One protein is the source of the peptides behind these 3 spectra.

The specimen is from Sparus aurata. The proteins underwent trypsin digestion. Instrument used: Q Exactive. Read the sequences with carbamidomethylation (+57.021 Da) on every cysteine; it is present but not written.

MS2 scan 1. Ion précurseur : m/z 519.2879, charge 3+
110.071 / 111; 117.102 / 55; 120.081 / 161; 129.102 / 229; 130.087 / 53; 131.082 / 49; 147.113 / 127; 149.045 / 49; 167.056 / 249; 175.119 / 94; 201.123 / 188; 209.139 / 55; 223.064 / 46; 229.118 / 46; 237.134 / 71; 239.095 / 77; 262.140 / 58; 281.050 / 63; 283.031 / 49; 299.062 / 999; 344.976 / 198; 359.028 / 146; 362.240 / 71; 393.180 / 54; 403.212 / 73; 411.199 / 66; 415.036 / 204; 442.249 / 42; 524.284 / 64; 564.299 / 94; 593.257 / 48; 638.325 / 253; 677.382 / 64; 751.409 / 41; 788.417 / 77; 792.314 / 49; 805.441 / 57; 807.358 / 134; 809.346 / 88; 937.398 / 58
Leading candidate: HVSSLNIQLSDSKK [very high, 99%]
Labelled peaks: 110.071: imm(H), 129.102: y1-H2O, 130.087: y1-NH3, 147.113: y1, 209.139: a2, 237.134: b2, 362.240: y3, 411.199: b4, 524.284: b5, 564.299: y5, 638.325: b6, 677.382: y6, 751.409: b7, 788.417: y7-NH3, 805.441: y7

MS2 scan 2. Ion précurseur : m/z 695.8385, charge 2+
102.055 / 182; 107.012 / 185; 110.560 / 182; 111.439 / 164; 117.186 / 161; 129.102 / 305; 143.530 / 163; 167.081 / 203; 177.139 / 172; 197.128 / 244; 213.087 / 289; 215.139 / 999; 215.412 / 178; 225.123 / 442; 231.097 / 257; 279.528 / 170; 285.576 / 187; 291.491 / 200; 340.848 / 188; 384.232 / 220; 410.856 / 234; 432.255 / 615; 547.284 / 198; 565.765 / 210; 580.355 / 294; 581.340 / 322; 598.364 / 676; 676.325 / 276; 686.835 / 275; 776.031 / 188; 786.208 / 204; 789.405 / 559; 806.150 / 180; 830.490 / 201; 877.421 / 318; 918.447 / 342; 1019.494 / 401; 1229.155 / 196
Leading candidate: ELETELEDERK [very high, 99%]
Labelled peaks: 102.055: a1, 129.102: y1-H2O, 213.087: internal ET-H2O, 215.139: a2, 225.123: b2-H2O, 231.097: internal ET, 432.255: y3, 547.284: y4, 565.765: y9-H2O++, 676.325: y5, 686.835: prec-H2O++, 789.405: y6, 918.447: y7, 1019.494: y8

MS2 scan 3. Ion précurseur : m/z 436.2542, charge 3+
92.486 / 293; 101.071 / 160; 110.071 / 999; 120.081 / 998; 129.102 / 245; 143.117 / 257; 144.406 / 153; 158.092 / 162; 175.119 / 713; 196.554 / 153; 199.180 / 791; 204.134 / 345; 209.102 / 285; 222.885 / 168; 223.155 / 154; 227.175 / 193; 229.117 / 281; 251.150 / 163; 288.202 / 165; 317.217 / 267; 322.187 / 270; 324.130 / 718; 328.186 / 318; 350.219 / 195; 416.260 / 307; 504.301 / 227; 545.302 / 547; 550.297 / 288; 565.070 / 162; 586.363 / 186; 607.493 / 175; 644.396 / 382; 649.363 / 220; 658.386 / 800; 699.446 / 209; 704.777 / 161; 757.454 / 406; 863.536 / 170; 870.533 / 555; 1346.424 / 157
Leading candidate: LDAHLVLEQLR [very high, 99%]
Labelled peaks: 101.071: imm(Q), 110.071: imm(H), 158.092: y1-NH3, 175.119: y1, 209.102: internal AH, 223.155: internal HL-CO, 229.117: b2, 251.150: internal HL, 288.202: y2, 322.187: internal AHL, 324.130: internal DAH, 350.219: internal HLV, 416.260: y3, 504.301: y8++, 545.302: y4, 550.297: b5, 649.363: b6, 658.386: y5, 757.454: y6, 870.533: y7

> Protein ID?
Myosin, heavy chain 11a, smooth muscle (MYH11, A0A671WNR2).